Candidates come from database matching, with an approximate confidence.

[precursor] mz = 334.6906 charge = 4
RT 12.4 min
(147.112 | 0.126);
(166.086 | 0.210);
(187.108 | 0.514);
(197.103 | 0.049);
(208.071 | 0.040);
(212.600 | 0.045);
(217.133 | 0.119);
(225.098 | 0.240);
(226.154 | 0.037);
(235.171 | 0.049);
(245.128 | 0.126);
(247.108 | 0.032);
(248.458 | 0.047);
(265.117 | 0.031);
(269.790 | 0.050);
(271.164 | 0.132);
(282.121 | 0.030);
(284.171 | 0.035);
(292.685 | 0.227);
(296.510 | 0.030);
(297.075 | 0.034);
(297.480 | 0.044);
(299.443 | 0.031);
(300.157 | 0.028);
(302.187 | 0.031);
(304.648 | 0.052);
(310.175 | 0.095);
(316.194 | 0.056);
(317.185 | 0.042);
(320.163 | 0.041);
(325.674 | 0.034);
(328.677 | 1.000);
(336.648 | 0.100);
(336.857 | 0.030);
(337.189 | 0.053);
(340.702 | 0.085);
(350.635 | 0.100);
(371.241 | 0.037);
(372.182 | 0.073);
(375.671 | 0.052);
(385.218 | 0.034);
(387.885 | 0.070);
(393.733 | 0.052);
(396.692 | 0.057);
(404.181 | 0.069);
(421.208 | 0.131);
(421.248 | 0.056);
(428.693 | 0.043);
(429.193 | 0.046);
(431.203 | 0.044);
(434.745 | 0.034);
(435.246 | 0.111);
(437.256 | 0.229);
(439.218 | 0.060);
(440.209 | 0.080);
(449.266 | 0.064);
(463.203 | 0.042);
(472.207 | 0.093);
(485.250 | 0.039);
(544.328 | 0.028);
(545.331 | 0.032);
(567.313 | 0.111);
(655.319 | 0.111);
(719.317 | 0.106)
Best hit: RLRDDIKEYK, 99%
Modifications: none
Chemical formula: C58H98N18O18
Monoisotopic mass: 1334.7306 Da
Matched intensity: 32%
Backbone bonds with an ion: 6 of 9
Taxon: Homo sapiens
Precursor neutral mass: 1334.733 Da
Order not shown by the fragments: R1-D4
Interpreted peaks: 147.11 [y1+]; 271.16 [b4++]; 310.18 [y2+]; 320.16 [b5-NH3++]; 328.68 [b5++]; 340.70 [y5++]; 385.22 [b6++]; 421.21 [y3-H2O+]; 439.22 [y3+]; 449.27 [b7++]; 567.31 [y4+]

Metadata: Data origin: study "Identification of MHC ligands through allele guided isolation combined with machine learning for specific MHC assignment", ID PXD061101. Sample species: Homo sapiens. Experimental condition: strain: LP-1; material: cell line MHC class I immunopeptides; extract: sequential acetonitrile elution (mix). The peptides were analyzed without enzymatic digestion. Fragmentation: HCD; instrument: Q Exactive.